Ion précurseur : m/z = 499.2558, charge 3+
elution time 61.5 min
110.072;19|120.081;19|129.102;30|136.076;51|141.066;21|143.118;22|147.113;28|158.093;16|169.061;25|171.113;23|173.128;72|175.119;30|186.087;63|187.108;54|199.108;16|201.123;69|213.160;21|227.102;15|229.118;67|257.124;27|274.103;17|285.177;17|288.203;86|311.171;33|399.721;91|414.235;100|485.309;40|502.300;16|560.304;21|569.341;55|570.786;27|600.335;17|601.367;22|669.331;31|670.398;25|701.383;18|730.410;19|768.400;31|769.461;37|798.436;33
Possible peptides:
  ANAVSEGVVHEDLR - 99%
Chemical formula: C62H102N20O23
Bonds covered: 7 of 13
Taxon: Homo sapiens
Labelled peaks:
immonium H: 110.072
a2: 158.093
b2-NH3: 169.061
y1: 175.119
b2: 186.087
b3: 257.124
int(SEG): 274.103
y2: 288.203
y10^2: 570.786
y5: 669.331
y6: 768.400

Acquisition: Origin (species): Homo sapiens. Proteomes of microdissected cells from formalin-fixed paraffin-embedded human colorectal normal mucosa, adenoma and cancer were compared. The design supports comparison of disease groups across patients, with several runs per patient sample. Sample details: material: colorectal tissue, microdissected cells (FFPE); clinical group: adenoma. Fragmentation by HCD.